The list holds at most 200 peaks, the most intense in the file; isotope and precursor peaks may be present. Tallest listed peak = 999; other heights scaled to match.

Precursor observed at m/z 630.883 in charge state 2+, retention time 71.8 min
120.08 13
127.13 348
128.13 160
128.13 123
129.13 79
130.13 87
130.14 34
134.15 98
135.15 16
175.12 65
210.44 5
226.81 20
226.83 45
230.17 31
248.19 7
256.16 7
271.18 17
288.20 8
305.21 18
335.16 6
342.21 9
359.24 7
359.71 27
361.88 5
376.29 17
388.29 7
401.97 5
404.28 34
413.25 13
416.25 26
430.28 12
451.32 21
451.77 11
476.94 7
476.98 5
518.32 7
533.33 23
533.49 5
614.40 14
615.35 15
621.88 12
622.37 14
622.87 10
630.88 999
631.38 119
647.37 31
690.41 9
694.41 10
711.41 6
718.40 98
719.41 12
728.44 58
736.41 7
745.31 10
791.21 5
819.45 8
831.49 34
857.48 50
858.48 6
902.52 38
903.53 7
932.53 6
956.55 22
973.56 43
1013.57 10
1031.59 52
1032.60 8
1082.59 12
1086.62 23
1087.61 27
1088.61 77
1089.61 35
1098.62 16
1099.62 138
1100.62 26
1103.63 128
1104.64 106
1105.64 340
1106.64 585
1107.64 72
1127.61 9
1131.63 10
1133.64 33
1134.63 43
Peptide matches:
- (tmtpro)-VENALAALR 99%
Mods: a TMTpro tag on the N-terminus; Theoretical neutral mass: 1259.7522 Da; Bonds covered: 8 of 8; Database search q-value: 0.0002; Measured neutral mass: 1259.751 Da
Ion assignments:
y1 175.12
y2 288.20
y3 359.24
y4 430.28
y6 614.40
y7 728.44
y8 857.48
b1 404.28
b2 533.33
b3 647.37
b4 718.40
b5 831.49
b6 902.52
b7 973.56
y2-NH3 271.18
y3-NH3 342.21
y4-NH3 413.25
y7-NH3 711.41
a1 376.29
a4 690.41
precursor-H2O++ 621.88
precursor-NH3++ 622.37
precursor++ 630.88
int. ALA 256.16
tag ion 305.21
tag reporter 127.13
tag reporter 128.13
tag reporter 128.13
tag reporter 129.13
tag reporter 130.13
tag reporter 130.14
tag reporter 134.15
tag reporter 135.15
precursor-NH3++ 13C 622.87
precursor++ 13C 631.38
b4 13C 719.41
y8 13C 858.48
b6 13C 903.53

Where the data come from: Digestion of the proteins employed trypsin. The peptides were measured on Orbitrap Fusion Lumos.